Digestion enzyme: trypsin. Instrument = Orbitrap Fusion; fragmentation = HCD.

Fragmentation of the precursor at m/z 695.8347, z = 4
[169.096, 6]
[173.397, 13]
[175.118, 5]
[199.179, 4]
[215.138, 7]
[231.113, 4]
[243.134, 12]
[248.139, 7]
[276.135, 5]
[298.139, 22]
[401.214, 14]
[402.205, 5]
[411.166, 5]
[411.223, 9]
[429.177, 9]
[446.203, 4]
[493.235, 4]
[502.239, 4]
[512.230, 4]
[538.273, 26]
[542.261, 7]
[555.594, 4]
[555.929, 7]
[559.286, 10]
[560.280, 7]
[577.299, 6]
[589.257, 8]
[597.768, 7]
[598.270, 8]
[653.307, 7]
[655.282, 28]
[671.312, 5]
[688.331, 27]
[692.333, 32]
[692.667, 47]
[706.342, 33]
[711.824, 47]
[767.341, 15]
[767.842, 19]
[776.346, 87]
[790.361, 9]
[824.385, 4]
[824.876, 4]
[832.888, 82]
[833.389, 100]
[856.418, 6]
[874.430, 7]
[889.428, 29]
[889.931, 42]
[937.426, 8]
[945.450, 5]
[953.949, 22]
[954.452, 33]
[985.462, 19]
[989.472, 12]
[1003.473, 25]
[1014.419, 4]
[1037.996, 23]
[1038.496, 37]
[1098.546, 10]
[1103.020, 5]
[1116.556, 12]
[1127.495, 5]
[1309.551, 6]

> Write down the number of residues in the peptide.
23 residues in total.

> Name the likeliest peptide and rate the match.
- QFTSLEPAEIIEIDQEFHDHPER (secure, 99%)

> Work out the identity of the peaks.
* 175.118 = y1+ +R
* 401.214 = y3+ +PE
* 538.273 = y4+ +H
* 653.307 = y5+ +D
* 790.361 = y6+ +H
* 937.426 = y7+ +F
* 597.768 = y9++ +QE
* 1309.551 = y10+ +D
* 655.282 = y10++
* 711.824 = y11++ +I
* 776.346 = y12++ +E
* 832.888 = y13++ +I
* 555.594 = y13+++
* 889.428 = y14++ +I
* 953.949 = y15++ +E
* 989.472 = y16++ +A
* 1037.996 = y17++ +P
* 692.333 = y17+++
* 276.135 = b2+ +QF
* 577.299 = b5+ +TSL
* 706.342 = b6+ +E
* 874.430 = b8+ +PA
* 1003.473 = b9+ +E
* 1116.556 = b10+ +I
* 589.257 = y9-NH3++
* 767.341 = y12-H2O++
* 446.203 = b4-H2O+
* 559.286 = b5-H2O+
* 688.331 = b6-H2O+
* 856.418 = b8-H2O+
* 985.462 = b9-H2O+
* 1098.546 = b10-H2O+
* 248.139 = a2+
* 169.096 = internal-PA
* 215.138 = internal-LE-CO
* 243.134 = internal-LE
* 298.139 = internal-EPA
* 411.223 = internal-LEPA
* 555.929 = y13+++ 13C
* 598.270 = y9++ 13C
* 692.667 = y17+++ 13C
* 767.842 = y12-H2O++ 13C
* 833.389 = y13++ 13C
* 889.931 = y14++ 13C
* 954.452 = y15++ 13C
* 1038.496 = y17++ 13C

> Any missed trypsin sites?
None.

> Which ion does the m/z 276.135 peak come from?
m/z 276.135 = b2+; the first 2 residues (QF), charge 1+.